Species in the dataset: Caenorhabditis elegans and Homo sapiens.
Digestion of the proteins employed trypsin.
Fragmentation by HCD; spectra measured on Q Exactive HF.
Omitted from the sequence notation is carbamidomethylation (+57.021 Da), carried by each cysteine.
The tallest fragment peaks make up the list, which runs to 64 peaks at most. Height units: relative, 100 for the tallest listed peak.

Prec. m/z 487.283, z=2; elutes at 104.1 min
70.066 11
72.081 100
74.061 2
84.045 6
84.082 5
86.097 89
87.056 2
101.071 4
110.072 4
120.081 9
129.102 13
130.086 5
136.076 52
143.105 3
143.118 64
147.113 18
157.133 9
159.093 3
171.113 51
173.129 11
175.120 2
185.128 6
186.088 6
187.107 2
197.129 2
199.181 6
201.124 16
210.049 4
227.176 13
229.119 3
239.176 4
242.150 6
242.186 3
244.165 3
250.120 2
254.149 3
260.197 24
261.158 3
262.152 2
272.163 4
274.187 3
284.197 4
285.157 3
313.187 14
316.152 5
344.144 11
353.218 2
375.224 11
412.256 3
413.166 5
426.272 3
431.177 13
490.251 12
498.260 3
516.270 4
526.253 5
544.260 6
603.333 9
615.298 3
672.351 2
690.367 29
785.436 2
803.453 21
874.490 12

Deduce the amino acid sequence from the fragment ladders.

Precursor m/z 487.283 at 2+ works out to 972.551 Da neutral mass.

The y series goes from the C-terminus, and its starting value is water plus a proton (19.018):
y1 147.113: +128.095 = K
y2 260.197: +113.084 = L/I
y3 375.224: +115.027 = D
y4 490.251: +115.027 = D
y5 603.333: +113.082 = L/I
y6 690.367: +87.034 = S
y7 803.453: +113.086 = L/I
y8 874.490: +71.037 = A
What is left from the last y ion to MH+: 99.07 = V

b ladder, read from the N-terminal end, beginning with a proton (1.007):
b2 171.113: +170.106 = a gap that could be A + V, or G + L/I
b3 284.197: +113.084 = L/I

Matched peptide: VALSIDDLK. Calculated mass: 972.549 Da. These steps cannot tell L from I.

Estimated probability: 0.99
Interpreted peaks: V immonium (72.081) | K-NH3 immonium (84.082) | L/I immonium (86.097) | y1-H2O+ (129.102) | y1-NH3+ (130.086) | a2+ (143.118) | y1+ (147.113) | internal-AL-CO (157.133) | b2+ (171.113) | internal-LS-CO (173.129) | internal-AL (185.128) | internal-LS (201.124) | internal-ID (229.119) | y2-H2O+ (242.186) | internal-ALS-H2O (254.149) | y2+ (260.197) | internal-ALS (272.163) | b3+ (284.197) | internal-SID (316.152) | internal-IDD (344.144) | b4-H2O+ (353.218) | y3+ (375.224) | internal-SIDD (431.177) | y4+ (490.251) | y5+ (603.333) | y6-H2O+ (672.351) | y6+ (690.367) | y7-H2O+ (785.436) | y7+ (803.453) | y8+ (874.490)